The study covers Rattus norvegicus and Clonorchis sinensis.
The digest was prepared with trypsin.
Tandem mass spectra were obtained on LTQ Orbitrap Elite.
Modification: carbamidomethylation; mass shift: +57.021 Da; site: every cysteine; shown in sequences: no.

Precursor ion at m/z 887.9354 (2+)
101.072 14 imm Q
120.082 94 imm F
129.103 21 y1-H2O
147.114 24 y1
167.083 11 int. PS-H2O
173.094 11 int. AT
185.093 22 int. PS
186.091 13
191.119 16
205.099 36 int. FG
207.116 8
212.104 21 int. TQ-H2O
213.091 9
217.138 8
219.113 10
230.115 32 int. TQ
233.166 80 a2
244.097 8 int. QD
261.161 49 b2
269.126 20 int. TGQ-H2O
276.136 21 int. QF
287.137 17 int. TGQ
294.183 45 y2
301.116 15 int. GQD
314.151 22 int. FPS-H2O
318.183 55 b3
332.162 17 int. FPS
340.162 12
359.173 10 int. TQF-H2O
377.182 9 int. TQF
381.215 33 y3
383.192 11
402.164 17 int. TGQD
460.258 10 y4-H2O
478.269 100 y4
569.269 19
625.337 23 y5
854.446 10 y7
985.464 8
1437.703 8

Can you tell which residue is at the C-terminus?
The residue is lysine (K).

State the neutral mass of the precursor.
It is 1773.856 Da, since (m/z − 1.00728) × 2 gives that value.

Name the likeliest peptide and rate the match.
IFGATGQDMTQFPSFK
Confidence: confident, 99%